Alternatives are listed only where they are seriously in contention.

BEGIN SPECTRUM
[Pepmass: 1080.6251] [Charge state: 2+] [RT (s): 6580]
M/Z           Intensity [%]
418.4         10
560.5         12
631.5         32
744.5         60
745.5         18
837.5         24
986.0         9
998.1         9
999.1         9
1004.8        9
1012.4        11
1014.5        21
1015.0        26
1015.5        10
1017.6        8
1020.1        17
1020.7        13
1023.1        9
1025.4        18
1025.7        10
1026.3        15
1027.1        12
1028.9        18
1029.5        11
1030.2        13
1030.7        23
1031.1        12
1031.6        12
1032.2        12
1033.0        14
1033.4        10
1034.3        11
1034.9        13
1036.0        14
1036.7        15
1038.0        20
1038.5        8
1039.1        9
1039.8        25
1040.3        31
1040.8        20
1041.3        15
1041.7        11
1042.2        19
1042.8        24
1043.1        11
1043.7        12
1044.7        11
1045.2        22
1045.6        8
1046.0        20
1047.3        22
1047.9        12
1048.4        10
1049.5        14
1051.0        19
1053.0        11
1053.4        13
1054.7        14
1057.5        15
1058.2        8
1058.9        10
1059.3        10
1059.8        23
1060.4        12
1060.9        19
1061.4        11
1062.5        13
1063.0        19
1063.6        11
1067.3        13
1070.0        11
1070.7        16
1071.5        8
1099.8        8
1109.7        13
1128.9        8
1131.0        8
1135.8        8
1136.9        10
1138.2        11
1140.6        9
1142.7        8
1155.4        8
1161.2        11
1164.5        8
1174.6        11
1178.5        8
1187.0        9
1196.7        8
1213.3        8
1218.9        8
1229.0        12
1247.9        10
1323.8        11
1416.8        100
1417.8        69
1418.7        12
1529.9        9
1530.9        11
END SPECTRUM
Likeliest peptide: [iTRAQ8plex]-LAAALPPSGAAVPAPPSGVGR - 65%
Neutral mass: 2159.236 Da
Annotation: y16 at 1416.8; y16 isotope at 1417.8; b5 at 744.5; b4 at 631.5; y9 at 837.5; b5 isotope at 745.5; a9 at 1054.7; b3 at 560.5; b12 at 1323.8; b8 at 1025.7; b1 at 418.4; y17 at 1529.9; a11 at 1196.7

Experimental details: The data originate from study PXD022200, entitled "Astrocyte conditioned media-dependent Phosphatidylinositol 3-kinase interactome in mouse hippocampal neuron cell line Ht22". In terms of species, the sample is from Mus musculus. Sample details: strain: Ht22; material: cells; extract: PI3K p85 immunoprecipitate; mixed channels: astrocyte conditioned media x3, cell-free media x3, blocking-peptide negative control. The proteins had been digested by trypsin. Run on Orbitrap Fusion, fragmented with CID. Low-resolution MS/MS; allow 0.5 m/z on fragment masses.